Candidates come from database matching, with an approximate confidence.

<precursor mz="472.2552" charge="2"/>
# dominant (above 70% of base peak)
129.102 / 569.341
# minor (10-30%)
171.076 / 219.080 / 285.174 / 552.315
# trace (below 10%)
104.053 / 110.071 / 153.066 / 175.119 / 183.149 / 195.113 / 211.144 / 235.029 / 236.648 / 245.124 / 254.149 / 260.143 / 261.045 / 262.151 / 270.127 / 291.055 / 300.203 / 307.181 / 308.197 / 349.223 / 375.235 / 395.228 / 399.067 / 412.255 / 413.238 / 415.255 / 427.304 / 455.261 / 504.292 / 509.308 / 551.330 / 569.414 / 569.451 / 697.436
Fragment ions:
| m/z | ion |
|---|---|
| 175.119 | y1 +R |
| 262.151 | y2 +S |
| 375.235 | y3 +I |
| 236.648 | y4++ +P |
| 569.341 | y5 +P |
| 285.174 | y5++ |
| 697.436 | y6 +K |
| 349.223 | y6++ |
| 245.124 | y2-NH3 |
| 455.261 | y4-NH3 |
| 551.330 | y5-H2O |
| 552.315 | y5-NH3 |
| 219.080 | a2 |
| 183.149 | int. PI-CO |
| 195.113 | int. PP |
| 211.144 | int. PI |
| 260.143 | int. MK |
| 308.197 | int. PPI |
| 395.228 | int. PPIS |
| 104.053 | immonium M |
ID: DMKPPISR (very high, 98%)
PTMs: none; Theoretical neutral mass: 942.4957 Da; Error: +0.2 ppm; Share of listed intensity explained: 61%; Backbone bonds with an ion: 6 of 7; Protein: SR-related and CTD-associated factor 4 (SCAF4, O95104); Protein positions: 16-23; Taxon: Homo sapiens; Residues the ladder does not order: D1-M2

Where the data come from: The sample originates from Homo sapiens. Recorded for this sample: material: peripheral blood mononuclear cells; clinical group: acute myeloid leukemia; extract: HLA-bound peptides (immunoprecipitation). Undigested sample; no protease applied. Ions fragmented via HCD.